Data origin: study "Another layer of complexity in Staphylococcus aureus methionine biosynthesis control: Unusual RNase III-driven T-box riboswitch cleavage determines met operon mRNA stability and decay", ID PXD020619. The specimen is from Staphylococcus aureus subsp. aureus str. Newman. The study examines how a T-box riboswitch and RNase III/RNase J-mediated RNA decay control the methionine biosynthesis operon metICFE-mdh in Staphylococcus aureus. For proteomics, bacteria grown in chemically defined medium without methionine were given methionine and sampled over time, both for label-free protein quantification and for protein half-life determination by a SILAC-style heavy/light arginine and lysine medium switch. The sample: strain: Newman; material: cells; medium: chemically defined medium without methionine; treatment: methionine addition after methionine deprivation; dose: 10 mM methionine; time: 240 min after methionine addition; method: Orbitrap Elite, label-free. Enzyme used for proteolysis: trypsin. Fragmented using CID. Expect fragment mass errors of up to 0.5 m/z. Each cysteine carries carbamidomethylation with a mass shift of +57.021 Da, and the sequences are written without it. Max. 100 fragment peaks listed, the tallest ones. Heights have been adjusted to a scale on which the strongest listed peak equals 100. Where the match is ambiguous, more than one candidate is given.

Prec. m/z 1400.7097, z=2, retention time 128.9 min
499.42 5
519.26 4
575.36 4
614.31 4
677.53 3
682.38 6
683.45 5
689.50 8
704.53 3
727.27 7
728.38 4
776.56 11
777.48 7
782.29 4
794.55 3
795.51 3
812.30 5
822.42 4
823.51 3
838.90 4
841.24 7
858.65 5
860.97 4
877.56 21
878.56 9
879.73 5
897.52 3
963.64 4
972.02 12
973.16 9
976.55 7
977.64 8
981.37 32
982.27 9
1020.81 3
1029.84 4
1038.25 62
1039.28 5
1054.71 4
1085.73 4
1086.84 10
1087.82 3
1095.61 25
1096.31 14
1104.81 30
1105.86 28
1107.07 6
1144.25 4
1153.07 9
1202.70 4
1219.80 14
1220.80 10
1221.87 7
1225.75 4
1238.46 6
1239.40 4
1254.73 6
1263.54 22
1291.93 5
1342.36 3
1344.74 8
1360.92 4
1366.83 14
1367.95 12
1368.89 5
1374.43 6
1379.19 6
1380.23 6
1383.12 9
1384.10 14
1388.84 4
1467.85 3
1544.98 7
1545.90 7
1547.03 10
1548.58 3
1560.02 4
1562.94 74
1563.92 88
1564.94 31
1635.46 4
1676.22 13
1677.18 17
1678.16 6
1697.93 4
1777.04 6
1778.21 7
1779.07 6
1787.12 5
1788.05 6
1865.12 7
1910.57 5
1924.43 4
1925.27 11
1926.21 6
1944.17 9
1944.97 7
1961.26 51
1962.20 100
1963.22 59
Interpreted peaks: 689.50 is y6, 776.56 is y7, 777.48 is y7 M+1, 877.56 is y8, 878.56 is y8 M+1, 976.55 is y9, 981.37 is y18^2, 1104.81 is y10, 1153.07 is y21^2, 1202.70 is y11-NH3, 1219.80 is y11, 1366.83 is y12, 1367.95 is y12 M+1, 1544.98 is y14-H2O, 1545.90 is y14-NH3, 1562.94 is y14, 1563.92 is b14-H2O, 1564.94 is b14-H2O M+1, 1676.22 is y15, 1777.04 is y16, 1778.21 is y16 M+1, 1944.17 is y18-NH3, 1961.26 is y18
Interpretation: IYGYDDIPSTLPVFDKVTSGQLTDR
Probability: 0.99
Next best: nothing close
Mods: none
Precursor mass error: +2.9 ppm
Intensity explained: 40%
Bond coverage: 12 of 24
Neutral mass: 2799.405 Da
Order not fixed by the main ion series: I1-Y4, D5-I7, P8-S9, P12-V13, G20-R25